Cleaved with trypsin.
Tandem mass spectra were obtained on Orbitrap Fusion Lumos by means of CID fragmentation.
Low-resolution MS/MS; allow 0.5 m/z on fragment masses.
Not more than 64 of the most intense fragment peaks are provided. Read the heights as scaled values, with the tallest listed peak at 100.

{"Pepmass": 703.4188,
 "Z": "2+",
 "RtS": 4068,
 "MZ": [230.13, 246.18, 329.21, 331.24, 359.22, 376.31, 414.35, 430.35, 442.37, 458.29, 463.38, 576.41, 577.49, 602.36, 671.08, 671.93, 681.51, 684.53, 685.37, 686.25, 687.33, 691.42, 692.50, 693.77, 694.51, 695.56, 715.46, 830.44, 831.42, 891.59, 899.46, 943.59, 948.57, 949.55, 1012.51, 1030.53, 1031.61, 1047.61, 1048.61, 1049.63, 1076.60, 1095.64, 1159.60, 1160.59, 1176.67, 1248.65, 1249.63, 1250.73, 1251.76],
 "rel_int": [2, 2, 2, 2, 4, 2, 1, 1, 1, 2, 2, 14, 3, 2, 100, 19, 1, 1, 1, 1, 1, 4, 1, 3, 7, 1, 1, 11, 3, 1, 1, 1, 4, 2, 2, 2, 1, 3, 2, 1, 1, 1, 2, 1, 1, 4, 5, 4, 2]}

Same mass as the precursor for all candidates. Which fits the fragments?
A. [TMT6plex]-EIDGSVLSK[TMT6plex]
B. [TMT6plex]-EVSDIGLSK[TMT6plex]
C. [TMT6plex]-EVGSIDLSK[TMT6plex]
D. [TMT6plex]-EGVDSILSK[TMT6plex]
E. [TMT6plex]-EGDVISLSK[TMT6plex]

C ([TMT6plex]-EVGSIDLSK[TMT6plex]).

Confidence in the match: 0.99
Explained peaks: y3 576.41, b6 830.44, precursor-H2O^2+ 694.51, y7 948.57, y4 691.42, y8 1047.61, y3 13C 577.49, b6 13C 831.42, b2 458.29, b4 602.36, y1 376.31, y2 463.38, y8 13C 1048.61, y7 13C 949.55, b5 715.46, y4 13C 692.50